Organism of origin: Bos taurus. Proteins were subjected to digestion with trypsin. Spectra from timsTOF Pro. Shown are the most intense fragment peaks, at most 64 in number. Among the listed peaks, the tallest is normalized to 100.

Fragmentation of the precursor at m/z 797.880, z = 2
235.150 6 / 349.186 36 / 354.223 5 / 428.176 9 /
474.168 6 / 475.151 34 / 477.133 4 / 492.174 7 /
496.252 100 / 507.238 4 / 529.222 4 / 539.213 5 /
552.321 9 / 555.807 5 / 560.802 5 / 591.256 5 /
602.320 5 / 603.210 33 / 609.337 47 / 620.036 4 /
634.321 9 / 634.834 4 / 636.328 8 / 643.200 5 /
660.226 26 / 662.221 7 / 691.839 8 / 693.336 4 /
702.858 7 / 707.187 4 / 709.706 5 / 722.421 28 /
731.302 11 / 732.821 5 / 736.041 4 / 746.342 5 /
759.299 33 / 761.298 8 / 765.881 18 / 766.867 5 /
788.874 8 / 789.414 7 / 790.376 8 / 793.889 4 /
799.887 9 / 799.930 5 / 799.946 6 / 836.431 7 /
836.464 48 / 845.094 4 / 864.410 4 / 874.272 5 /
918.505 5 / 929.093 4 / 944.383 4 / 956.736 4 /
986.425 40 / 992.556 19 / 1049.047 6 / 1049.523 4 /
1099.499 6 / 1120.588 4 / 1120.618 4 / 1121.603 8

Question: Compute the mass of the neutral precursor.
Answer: 1593.745 Da, obtained as 2 × (m/z − 1.00728).

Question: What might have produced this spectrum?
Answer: (pyro)-QTDM(ox)QGVNLLFSSR - secure

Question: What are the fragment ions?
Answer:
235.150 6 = unknown / 349.186 36 = y3 / 354.223 5 = unknown / 428.176 9 = unknown /
474.168 6 = unknown / 475.151 34 = b4 / 477.133 4 = unknown / 492.174 7 = int. TDM(ox)Q /
496.252 100 = y4 / 507.238 4 = unknown / 529.222 4 = unknown / 539.213 5 = b5-64 /
552.321 9 = unknown / 555.807 5 = unknown / 560.802 5 = unknown / 591.256 5 = unknown /
602.320 5 = unknown / 603.210 33 = b5 / 609.337 47 = y5 / 620.036 4 = unknown /
634.321 9 = y11^2+ / 634.834 4 = unknown / 636.328 8 = unknown / 643.200 5 = b6-17 /
660.226 26 = b6 / 662.221 7 = unknown / 691.839 8 = y12^2+ / 693.336 4 = unknown /
702.858 7 = unknown / 707.187 4 = unknown / 709.706 5 = unknown / 722.421 28 = y6 /
731.302 11 = a7 / 732.821 5 = unknown / 736.041 4 = unknown / 746.342 5 = unknown /
759.299 33 = b7 / 761.298 8 = unknown / 765.881 18 = parent-64^2+ / 766.867 5 = unknown /
788.874 8 = parent-18^2+ / 789.414 7 = unknown / 790.376 8 = unknown / 793.889 4 = unknown /
799.887 9 = unknown / 799.930 5 = unknown / 799.946 6 = unknown / 836.431 7 = unknown /
836.464 48 = y7 / 845.094 4 = unknown / 864.410 4 = unknown / 874.272 5 = unknown /
918.505 5 = y8-17 / 929.093 4 = unknown / 944.383 4 = unknown / 956.736 4 = unknown /
986.425 40 = b9 / 992.556 19 = y9 / 1049.047 6 = unknown / 1049.523 4 = unknown /
1099.499 6 = unknown / 1120.588 4 = unknown / 1120.618 4 = y10 / 1121.603 8 = unknown

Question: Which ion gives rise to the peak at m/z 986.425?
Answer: The peak at m/z 986.425 comes from b9, that is, the first 9 residues (QTDMQGVNL), charge 1+.

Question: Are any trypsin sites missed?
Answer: Zero.

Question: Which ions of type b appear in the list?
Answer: b4, b5, b6, b7 and b9.

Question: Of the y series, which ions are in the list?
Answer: y3, y4, y5, y6, y7, y9, y10, y11 and y12.